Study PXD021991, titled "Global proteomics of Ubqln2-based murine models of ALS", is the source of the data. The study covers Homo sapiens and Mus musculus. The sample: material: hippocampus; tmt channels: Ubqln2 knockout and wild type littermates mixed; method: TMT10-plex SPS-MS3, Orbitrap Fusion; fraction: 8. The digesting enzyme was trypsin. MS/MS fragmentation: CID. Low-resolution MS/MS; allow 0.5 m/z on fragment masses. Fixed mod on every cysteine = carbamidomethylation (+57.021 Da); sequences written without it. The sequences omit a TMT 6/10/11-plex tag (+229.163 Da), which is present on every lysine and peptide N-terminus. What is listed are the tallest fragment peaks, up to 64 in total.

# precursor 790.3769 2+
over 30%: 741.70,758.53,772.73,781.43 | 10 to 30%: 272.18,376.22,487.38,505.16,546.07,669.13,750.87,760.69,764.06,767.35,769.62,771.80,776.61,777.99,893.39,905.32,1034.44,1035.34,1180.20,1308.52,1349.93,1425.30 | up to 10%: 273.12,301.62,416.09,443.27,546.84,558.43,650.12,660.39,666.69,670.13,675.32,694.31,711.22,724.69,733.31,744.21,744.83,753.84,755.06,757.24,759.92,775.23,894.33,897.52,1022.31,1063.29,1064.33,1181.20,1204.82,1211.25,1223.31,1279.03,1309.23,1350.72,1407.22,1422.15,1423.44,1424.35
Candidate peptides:
#1 AVSASMEEGGCPR, confident, 99%
Molecular formula: C60[13C]4H107N18[15N]O23S2
Calculated mass: 1578.7333 Da
Error: +3.8 ppm
Share of listed intensity explained: 36%
Assignments: b6-18 at 758.53, precursor-18^2 at 781.43, b8 at 1034.44, y11 at 1180.20, b6 at 776.61, y5 at 546.07, b11 at 1308.52, b7 at 905.32, b3 at 487.38, b8 isotope at 1035.34, y2 at 272.18, y11 isotope at 1181.20, y9 at 1022.31, y6 at 675.32, b4 at 558.43